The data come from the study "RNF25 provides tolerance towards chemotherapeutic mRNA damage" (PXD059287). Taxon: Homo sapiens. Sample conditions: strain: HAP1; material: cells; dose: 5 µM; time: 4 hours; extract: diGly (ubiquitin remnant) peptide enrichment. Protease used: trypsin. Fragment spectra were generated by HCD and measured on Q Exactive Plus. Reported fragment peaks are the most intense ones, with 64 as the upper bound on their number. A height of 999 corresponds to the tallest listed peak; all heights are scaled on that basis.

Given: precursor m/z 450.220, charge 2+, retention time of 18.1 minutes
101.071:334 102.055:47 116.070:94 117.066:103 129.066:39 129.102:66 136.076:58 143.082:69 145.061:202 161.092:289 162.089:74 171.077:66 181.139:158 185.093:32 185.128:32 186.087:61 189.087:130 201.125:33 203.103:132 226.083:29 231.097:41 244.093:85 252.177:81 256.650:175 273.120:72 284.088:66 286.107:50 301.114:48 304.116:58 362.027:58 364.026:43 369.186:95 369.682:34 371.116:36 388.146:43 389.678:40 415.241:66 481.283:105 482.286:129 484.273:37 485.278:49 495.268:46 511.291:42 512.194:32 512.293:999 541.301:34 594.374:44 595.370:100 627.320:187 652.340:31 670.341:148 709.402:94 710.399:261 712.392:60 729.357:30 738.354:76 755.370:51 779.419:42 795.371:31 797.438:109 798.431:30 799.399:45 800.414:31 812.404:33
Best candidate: SGQDPYAR(+6.02)
P(correct): 0.99
Next best: none in contention
Modifications: a heavy SILAC label on R8
Monoisotopic mass: 898.4240 Da
Intensity explained: 50%
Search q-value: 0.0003
Protein match: Polypeptide N-acetylgalactosaminyltransferase 2 (GALNT2, Q10471)
Taxon: Homo sapiens
Precursor neutral mass: 898.425 Da
Order not shown by the fragments: none
Ion assignments:
101.071 334 Imm-Q
102.055 47 ?
116.070 94 ?
117.066 103 a2+
129.066 39 ?
129.102 66 ?
136.076 58 Imm-Y
143.082 69 ?
145.061 202 b2+
161.092 289 ?
162.089 74 ?
171.077 66 ?
181.139 158 y1+
185.093 32 ?
185.128 32 ?
186.087 61 int(GQ)
189.087 130 ?
201.125 33 ?
203.103 132 ?
226.083 29 ?
231.097 41 ?
244.093 85 int(QD)
252.177 81 y2+
256.650 175 y4++
273.120 72 b3+
284.088 66 ?
286.107 50 ?
301.114 48 int(GQD)
304.116 58 ?
362.027 58 ?
364.026 43 ?
369.186 95 y6-H2O++
369.682 34 y6-NH3++
371.116 36 b4-NH3+
388.146 43 b4+
389.678 40 ?
415.241 66 y3+
481.283 105 ?
482.286 129 ?
484.273 37 ?
485.278 49 ?
495.268 46 y4-NH3+
511.291 42 ?
512.194 32 ?
512.293 999 y4+
541.301 34 ?
594.374 44 ?
595.370 100 ?
627.320 187 y5+
652.340 31 ?
670.341 148 ?
709.402 94 ?
710.399 261 ?
712.392 60 ?
729.357 30 ?
738.354 76 y6-NH3+
755.370 51 ?
779.419 42 ?
795.371 31 y7-NH3+
797.438 109 ?
798.431 30 ?
799.399 45 ?
800.414 31 ?
812.404 33 y7+